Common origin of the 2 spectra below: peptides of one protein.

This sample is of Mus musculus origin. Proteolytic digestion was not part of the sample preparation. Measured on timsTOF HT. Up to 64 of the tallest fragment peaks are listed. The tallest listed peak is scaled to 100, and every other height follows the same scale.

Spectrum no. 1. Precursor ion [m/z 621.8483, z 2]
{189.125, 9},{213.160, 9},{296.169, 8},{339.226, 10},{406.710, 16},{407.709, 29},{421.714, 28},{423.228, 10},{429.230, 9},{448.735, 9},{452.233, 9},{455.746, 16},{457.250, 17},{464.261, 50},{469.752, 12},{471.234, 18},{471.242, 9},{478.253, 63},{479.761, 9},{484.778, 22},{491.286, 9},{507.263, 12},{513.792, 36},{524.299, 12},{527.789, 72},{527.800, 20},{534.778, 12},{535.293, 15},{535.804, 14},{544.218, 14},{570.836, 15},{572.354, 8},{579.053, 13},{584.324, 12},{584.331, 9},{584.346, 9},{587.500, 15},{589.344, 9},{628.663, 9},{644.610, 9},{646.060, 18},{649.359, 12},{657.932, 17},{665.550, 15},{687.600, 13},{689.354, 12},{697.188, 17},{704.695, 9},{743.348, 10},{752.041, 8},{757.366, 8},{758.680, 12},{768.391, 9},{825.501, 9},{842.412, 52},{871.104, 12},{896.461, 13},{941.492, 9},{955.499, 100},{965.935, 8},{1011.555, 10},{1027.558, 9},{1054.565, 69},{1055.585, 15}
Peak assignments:
mz,ion
189.125,y2
743.348,b6
842.412,b7
421.714,b7^2
955.499,b8
478.253,b8^2
1054.565,b9
527.789,b9^2
584.331,b10^2
296.169,b3-H2O
544.218,internal NHYE
Candidates, best first:
* AKNHYEVLVLG	very high

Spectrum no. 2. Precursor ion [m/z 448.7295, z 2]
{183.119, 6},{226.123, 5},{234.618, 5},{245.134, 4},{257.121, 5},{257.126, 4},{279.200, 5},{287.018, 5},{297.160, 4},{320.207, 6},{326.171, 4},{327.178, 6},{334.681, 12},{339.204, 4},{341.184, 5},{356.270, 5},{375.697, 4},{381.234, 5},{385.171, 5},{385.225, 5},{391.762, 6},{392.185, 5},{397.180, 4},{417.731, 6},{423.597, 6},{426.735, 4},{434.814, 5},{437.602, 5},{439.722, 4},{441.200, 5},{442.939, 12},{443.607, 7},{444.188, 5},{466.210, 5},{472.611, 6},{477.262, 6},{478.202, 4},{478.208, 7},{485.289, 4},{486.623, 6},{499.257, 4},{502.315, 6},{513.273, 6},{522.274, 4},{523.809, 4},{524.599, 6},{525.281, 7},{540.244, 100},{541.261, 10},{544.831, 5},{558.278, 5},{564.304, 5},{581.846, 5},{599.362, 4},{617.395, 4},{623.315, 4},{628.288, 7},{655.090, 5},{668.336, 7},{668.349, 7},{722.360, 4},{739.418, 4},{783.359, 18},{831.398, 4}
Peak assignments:
mz,ion
257.126,y2
540.244,y5
668.336,y6
783.359,y7
392.185,y7^2
339.204,b3-H2O
623.315,b6-NH3
439.722,prec-H2O^2
341.184,internal DKP
385.171,internal PGET
Candidates, best first:
* LDKPGETH	high

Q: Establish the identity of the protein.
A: Sulfide:quinone oxidoreductase, mitochondrial (Sqor, Q9R112).

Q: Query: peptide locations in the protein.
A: AKNHYEVLVLG (40-50), LDKPGETH (278-285).

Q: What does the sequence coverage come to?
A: The covered part amounts to 19 of 450 residues (4%).